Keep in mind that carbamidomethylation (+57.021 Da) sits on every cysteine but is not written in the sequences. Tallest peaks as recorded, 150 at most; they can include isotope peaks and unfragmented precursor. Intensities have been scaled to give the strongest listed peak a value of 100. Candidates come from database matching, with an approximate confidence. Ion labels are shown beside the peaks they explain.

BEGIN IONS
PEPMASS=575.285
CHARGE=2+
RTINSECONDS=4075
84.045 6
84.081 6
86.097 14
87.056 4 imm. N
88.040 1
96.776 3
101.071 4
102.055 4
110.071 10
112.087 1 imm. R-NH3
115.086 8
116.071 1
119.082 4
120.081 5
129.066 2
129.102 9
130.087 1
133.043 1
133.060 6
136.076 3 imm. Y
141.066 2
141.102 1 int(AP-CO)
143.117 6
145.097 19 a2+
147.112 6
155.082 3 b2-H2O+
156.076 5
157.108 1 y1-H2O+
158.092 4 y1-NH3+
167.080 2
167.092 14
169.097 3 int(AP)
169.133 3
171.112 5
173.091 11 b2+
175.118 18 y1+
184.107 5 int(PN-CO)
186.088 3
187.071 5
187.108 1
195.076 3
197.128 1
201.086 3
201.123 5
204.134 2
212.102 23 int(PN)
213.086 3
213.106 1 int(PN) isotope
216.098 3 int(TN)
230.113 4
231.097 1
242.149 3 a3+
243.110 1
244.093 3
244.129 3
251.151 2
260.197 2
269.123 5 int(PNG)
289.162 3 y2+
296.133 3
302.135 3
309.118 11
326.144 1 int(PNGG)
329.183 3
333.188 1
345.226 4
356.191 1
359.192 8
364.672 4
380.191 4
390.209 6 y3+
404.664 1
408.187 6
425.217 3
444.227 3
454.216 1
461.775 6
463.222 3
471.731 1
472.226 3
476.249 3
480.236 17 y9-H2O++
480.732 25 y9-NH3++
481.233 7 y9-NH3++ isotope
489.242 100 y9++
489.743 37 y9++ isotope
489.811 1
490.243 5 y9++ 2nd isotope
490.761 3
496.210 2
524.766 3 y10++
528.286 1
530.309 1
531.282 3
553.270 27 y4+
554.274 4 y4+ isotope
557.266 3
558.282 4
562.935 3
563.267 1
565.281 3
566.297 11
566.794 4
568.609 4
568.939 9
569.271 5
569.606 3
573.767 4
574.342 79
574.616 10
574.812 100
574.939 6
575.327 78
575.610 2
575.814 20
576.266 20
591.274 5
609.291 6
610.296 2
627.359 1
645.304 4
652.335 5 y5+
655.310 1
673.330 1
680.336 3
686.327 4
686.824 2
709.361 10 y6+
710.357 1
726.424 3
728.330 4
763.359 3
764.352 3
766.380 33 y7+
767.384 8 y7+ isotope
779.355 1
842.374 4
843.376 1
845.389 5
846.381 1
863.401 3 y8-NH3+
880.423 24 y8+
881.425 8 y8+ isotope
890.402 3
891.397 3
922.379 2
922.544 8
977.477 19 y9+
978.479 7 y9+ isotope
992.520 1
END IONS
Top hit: TAPNGGVYTNR (99%)
Elemental formula: C48H76N16O17 | Intensity explained: 40% | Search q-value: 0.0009 | Neutral mass: 1148.555 Da | Residues the ladder does not order: none

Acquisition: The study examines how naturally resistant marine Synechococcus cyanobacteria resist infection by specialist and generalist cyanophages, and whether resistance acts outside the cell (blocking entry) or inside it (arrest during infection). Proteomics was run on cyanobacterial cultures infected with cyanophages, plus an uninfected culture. Conditions of this sample: organism: Synechococcus; treatment: cyanophage infection. Enzymatic digestion was performed using trypsin. Peptides were fragmented with HCD and the spectra were recorded on Q Exactive.